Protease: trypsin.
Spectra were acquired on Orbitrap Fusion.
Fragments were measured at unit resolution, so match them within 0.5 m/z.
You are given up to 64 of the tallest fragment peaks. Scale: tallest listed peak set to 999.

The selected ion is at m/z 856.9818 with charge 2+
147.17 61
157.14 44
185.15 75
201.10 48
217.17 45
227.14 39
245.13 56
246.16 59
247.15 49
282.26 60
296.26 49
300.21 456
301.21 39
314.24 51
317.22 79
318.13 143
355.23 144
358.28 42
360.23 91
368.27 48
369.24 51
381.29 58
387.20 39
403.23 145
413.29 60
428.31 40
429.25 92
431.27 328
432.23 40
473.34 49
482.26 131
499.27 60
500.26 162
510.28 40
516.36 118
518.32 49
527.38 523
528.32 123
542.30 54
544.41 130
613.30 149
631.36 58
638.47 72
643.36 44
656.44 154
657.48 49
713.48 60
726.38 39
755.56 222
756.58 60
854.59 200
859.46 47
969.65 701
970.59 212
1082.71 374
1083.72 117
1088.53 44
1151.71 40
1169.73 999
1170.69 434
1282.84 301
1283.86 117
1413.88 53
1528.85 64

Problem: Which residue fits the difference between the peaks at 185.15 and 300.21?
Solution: That is a gap of 115.06, so it matches aspartate (D) (residue mass 115.03).

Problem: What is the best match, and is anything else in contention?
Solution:
* IADMLSIDVVEPIAVK | 0.99

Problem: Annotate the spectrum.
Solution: [(147.17, "y1"), (246.16, "y2"), (317.22, "y3"), (527.38, "y5"), (656.44, "y6"), (755.56, "y7"), (854.59, "y8"), (969.65, "y9"), (1082.71, "y10"), (1169.73, "y11"), (1282.84, "y12"), (1413.88, "y13"), (1528.85, "y14"), (185.15, "b2"), (300.21, "b3"), (431.27, "b4"), (544.41, "b5"), (631.36, "b6"), (859.46, "b8"), (638.47, "y6-H2O"), (1151.71, "y11-H2O"), (282.26, "b3-H2O"), (613.30, "b6-H2O"), (726.38, "b7-H2O"), (157.14, "a2"), (403.23, "a4"), (516.36, "a5"), (432.23, "b4 M+1"), (528.32, "y5 M+1"), (657.48, "y6 M+1"), (756.58, "y7 M+1"), (970.59, "y9 M+1"), (1083.72, "y10 M+1"), (1170.69, "y11 M+1"), (1283.86, "y12 M+1")]

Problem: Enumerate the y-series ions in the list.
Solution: y1, y2, y3, y5, y6, y7, y8, y9, y10, y11, y12, y13 and y14.

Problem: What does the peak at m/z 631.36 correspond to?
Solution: m/z 631.36 is b6: the first 6 residues (IADMLS), charge 1+.

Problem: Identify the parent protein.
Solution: Thermosome (Nmar_1577, A9A5Z5), residues 489 to 504.

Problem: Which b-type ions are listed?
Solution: b2, b3, b4, b5, b6 and b8.